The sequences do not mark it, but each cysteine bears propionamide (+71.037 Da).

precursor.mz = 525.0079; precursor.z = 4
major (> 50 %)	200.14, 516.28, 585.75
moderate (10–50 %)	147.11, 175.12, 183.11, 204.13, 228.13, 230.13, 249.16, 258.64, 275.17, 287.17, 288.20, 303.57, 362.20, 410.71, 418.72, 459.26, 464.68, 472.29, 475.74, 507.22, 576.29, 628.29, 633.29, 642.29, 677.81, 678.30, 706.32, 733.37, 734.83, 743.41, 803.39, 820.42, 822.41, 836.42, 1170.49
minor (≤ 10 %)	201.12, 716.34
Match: YIM[+15.9949]DHHDIEIAGGLGPSAGK
Estimated probability: 0.99
Other candidates: none
Modified residues: oxidation on M3 | Calculated mass: 2095.9997 Da | Explained intensity: 59% | Backbone bonds with an ion: 12 of 19 | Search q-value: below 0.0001 | Neutral mass: 2096.002 Da | Residues whose order the peaks leave open: Y1-D7, I8-E9
Peak assignments: 147.11 [y1], 204.13 [y2], 275.17 [y3], 362.20 [y4], 459.26 [y5], 230.13 [y5 2+], 516.28 [y6], 258.64 [y6 2+], 743.41 [y9], 464.68 [b7 2+], 1170.49 [b9], 585.75 [b9 2+], 642.29 [b10 2+], 677.81 [b11 2+], 706.32 [b12 2+], 734.83 [b13 2+], 633.29 [b10-H2O 2+], 249.16 [a2], 228.13 [int. GGL]

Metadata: The sample material stems from Bos taurus. The sample: strain: German Holstein; material: kidney cortex and medulla; medium: total mixed ration, 15% crude protein. Peptides were produced with trypsin as the protease. The instrument was Q Exactive HF.